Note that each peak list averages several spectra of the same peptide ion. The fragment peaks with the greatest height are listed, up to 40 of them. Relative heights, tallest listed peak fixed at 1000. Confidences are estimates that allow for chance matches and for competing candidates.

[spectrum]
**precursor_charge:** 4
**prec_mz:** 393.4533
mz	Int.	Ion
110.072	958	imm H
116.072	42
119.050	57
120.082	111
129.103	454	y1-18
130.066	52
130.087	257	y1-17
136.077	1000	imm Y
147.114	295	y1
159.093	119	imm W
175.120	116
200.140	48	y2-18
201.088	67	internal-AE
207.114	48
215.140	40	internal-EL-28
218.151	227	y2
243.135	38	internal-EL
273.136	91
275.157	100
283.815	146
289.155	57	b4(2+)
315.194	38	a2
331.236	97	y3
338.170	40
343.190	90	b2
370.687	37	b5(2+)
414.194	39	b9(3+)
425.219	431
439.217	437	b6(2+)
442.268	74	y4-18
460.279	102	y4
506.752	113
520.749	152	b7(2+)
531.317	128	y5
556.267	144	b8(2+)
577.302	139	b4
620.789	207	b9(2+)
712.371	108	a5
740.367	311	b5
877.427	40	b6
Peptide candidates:
- RWPHYHYAELAK: 99%
Mods: none; Theoretical neutral mass: 1569.7841 Da; Matched intensity: 81%; Protein match: Lipopolysaccharide heptosyltransferase 2 (waaF, P37692); Position in protein: 196-207

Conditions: The sample material stems from Escherichia coli. Spectra were acquired by HCD fragmentation.